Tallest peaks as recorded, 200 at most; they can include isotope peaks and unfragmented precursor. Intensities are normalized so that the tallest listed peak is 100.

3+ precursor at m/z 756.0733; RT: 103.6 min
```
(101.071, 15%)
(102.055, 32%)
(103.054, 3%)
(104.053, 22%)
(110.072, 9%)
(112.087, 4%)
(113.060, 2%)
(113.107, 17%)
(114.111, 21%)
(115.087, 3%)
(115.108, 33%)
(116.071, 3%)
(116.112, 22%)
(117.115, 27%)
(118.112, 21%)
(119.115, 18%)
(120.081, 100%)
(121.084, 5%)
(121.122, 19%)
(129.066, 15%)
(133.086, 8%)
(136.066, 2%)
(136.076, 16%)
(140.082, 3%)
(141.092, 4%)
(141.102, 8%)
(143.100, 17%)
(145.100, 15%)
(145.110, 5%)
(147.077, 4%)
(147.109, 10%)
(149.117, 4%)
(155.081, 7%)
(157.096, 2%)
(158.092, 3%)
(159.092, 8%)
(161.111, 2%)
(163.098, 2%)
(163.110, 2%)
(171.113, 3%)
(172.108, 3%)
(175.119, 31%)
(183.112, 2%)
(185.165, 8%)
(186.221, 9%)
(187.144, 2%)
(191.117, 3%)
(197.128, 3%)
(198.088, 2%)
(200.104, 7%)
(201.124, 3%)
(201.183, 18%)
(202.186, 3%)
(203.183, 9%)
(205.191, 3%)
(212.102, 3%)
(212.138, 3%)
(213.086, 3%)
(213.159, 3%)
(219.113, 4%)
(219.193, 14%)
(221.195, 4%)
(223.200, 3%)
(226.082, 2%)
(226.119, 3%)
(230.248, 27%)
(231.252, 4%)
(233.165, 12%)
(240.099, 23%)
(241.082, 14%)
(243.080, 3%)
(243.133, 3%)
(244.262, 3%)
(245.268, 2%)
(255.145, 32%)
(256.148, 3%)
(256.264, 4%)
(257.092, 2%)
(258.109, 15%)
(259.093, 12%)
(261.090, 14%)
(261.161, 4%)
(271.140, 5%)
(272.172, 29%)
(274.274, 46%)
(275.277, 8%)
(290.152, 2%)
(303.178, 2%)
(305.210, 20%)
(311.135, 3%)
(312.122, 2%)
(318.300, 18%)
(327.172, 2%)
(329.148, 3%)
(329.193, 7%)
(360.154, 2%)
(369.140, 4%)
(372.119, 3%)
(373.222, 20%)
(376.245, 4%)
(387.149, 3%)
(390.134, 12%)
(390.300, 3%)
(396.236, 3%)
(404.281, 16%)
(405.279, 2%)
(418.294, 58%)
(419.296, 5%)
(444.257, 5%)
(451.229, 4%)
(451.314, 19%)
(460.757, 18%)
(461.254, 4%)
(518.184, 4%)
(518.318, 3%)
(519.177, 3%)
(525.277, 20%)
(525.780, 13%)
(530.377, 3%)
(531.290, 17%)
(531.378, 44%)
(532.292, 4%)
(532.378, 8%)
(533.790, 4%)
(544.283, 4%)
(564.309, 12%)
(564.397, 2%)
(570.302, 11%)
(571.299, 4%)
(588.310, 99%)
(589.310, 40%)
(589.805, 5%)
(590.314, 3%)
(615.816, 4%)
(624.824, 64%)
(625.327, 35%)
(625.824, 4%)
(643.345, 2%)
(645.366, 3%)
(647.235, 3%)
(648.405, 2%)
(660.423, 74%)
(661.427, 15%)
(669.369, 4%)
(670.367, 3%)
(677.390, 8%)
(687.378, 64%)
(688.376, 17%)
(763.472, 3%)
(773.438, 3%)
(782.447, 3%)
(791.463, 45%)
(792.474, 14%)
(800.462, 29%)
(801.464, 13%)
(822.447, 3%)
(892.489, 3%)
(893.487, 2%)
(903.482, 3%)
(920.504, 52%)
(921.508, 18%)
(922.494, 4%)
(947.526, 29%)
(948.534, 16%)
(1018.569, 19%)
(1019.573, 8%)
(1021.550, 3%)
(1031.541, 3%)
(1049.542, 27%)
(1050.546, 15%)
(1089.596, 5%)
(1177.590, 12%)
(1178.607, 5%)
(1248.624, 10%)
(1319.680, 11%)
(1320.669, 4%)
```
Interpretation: (+304.21)-LLEMEEQAAFLVGSATPR [99%]
PTMs: an iTRAQ 8-plex tag on the N-terminus; Precursor mass error: -0.0 ppm; Cleavages seen: 17 of 17; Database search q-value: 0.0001; Organism: Homo sapiens
Labelled peaks:
101.071,Imm-Q
102.055,Imm-E
104.053,Imm-M
112.087,Imm-R-NH3
113.107,reporter ion
114.111,reporter ion
115.108,reporter ion
116.112,reporter ion
117.115,reporter ion
118.112,reporter ion
119.115,reporter ion
121.122,reporter ion
157.096,VG internal
158.092,y1-NH3
172.108,QA-CO internal
175.119,y1
185.165,LV-CO internal
191.117,AF-CO internal
200.104,QA internal
213.159,LV internal
219.113,AF internal
233.165,FL-CO internal
240.099,EQ-H2O internal
241.082,EE-H2O internal
243.080,EM-H2O internal
243.133,LE internal
255.145,y2-NH3
256.148,y2-NH3 M+1
258.109,EQ internal
259.093,EE internal
261.090,EM internal
261.161,FL internal
271.140,QAA internal
272.172,y2
290.152,AAF internal
305.210,cleaved tag
311.135,EQA-H2O internal
329.148,EQA internal
369.140,EEQ-H2O internal
372.119,EME-H2O internal
373.222,y3
387.149,EEQ internal
390.134,EME internal
390.300,a1
418.294,b1
419.296,b1 M+1
444.257,y4
519.177,EMEE internal
531.290,y5
531.378,b2
532.292,y5 M+1
532.378,b2 M+1
570.302,y6-H2O
588.310,y6
589.310,y6 M+1
590.314,y6 M+2
660.423,b3
661.427,b3 M+1
669.369,y7-H2O
670.367,y7-H2O M+1
687.378,y7
688.376,y7 M+1
763.472,a4
782.447,y8-H2O
791.463,b4
800.462,y8
801.464,y8 M+1
920.504,b5
921.508,b5 M+1
947.526,y9
948.534,y9 M+1
1018.569,y10
1019.573,y10 M+1
1021.550,a6
1031.541,b6-H2O
1049.542,b6
1050.546,b6 M+1
1089.596,y11
1177.590,b7
1319.680,b9

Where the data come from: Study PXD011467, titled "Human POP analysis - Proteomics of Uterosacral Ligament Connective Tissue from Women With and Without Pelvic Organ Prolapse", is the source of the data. In terms of species, the sample is from Homo sapiens. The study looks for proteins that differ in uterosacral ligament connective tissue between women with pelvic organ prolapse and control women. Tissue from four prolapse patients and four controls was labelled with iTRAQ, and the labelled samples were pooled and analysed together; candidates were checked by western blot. Digestion: trypsin. Instrument used: Q Exactive.